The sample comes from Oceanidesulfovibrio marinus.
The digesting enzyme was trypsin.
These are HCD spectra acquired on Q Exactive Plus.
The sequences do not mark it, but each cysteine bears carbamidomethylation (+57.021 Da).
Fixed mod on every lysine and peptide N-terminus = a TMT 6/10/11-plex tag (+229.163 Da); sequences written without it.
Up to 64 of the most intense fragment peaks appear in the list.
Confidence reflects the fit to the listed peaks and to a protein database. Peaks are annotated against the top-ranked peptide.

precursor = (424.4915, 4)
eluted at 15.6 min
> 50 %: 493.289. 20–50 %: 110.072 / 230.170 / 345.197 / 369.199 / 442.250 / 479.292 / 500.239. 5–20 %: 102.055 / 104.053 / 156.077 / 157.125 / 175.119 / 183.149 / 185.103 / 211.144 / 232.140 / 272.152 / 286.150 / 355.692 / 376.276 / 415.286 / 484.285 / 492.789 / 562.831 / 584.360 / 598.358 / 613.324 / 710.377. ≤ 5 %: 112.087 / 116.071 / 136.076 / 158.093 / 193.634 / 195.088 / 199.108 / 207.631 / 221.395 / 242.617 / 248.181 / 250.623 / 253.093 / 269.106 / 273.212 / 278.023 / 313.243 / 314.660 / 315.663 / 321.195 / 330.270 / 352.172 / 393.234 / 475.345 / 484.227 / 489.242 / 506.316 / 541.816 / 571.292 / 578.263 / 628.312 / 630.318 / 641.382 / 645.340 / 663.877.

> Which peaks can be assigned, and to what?
  175.119 y1 +R
  232.140 y2 +G
  369.199 y3 +H
  185.103 y3^2
  500.239 y4 +M
  250.623 y4^2
  613.324 y5 +L
  710.377 y6 +P
  355.692 y6^2
  562.831 y8^2 +GK
  345.197 b1 +D
  442.250 b2 +P
  571.292 b3 +E
  628.312 b4 +G
  493.289 b5^2 +K
  541.816 b6^2 +P
  598.358 b7^2 +L
  663.877 b8^2 +M
  158.093 y1-17
  352.172 y3-17
  484.285 b5-18^2
  183.149 int(PL-28)
  195.088 int(HG)
  211.144 int(PL)
  269.106 int(MH)
  415.286 int(GK)
  641.382 int(PEGK)
  102.055 Imm-E
  104.053 Imm-M
  110.072 Imm-H
  112.087 Imm-R-17
  230.170 whole tag

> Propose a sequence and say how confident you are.
DPEGKPLMHGR (confident, 99%)

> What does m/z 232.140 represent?
Ion y2 is the peak at m/z 232.140: the last 2 residues (GR), charge 1+.

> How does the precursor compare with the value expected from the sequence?
Against the calculated m/z of 424.4908, the error is +1.7 ppm.

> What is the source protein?
Acyl-CoA dehydrogenase (E8L03_08910, A0ABX6NEM8), residues 551 to 561 (other genes whose proteins hold it: 1).

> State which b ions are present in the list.
b1, b2, b3, b4, b5, b6, b7 and b8.